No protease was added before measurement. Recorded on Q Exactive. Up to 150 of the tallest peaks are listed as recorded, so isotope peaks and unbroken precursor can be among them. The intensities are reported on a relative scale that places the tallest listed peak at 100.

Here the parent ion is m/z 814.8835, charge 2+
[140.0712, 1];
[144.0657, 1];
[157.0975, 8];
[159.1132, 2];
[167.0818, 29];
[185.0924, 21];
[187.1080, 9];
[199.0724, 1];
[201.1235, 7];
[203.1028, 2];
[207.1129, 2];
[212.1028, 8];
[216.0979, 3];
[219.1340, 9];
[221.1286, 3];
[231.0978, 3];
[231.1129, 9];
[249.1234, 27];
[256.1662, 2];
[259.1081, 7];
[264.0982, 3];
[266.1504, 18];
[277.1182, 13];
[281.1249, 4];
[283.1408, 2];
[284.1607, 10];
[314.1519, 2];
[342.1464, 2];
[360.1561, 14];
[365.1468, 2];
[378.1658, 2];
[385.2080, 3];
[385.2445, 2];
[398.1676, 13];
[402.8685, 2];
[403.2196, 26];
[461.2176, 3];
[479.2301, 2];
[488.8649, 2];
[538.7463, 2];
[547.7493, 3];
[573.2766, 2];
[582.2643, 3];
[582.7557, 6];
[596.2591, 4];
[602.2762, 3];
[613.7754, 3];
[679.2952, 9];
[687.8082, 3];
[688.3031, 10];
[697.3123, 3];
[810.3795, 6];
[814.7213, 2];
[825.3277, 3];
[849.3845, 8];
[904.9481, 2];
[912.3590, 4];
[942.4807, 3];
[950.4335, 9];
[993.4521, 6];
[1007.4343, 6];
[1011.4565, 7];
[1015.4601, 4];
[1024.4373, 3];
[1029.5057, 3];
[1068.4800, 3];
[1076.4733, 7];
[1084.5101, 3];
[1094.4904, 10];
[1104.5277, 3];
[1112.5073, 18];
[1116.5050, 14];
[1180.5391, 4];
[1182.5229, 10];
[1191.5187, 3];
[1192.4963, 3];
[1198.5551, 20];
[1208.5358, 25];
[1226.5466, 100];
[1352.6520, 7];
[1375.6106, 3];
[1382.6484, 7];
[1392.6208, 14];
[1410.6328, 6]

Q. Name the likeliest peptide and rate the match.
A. EFTFERSNTNPSVT
Conf.: 99%

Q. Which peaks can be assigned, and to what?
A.
157.0975,int. PS-28
159.1132,int. SV-28
167.0818,int. PS-18
185.0924,int. PS
187.1080,int. SV
201.1235,y2-18
212.1028,int. NP
216.0979,int. NT
219.1340,y2
249.1234,a2
259.1081,b2-18
266.1504,int. PSV-18
277.1182,b2
284.1607,int. PSV
360.1561,b3-18
378.1658,b3
385.2080,y4-18
403.2196,y4
547.7493,b9-18^2+
613.7754,b10^2+
697.3123,b12-17^2+
810.3795,b6
993.4521,b8-18
1011.4565,b8
1084.5101,a9
1094.4904,b9-18
1104.5277,y10
1112.5073,b9
1198.5551,a10
1208.5358,b10-18
1226.5466,b10
1352.6520,y12
1392.6208,b12-18
1410.6328,b12

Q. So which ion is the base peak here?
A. Assignment for m/z 1226.5466: b10, i.e. the first 10 residues (EFTFERSNTN), charge 1+.

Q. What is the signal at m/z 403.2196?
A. mz=403.2196; ion=y4; description=the last 4 residues (PSVT), charge 1+

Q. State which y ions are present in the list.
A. y2, y4, y10 and y12.

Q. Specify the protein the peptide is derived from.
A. AP-1 complex subunit gamma-1 (Ap1g1, P22892, Mus musculus), residues 718 to 731.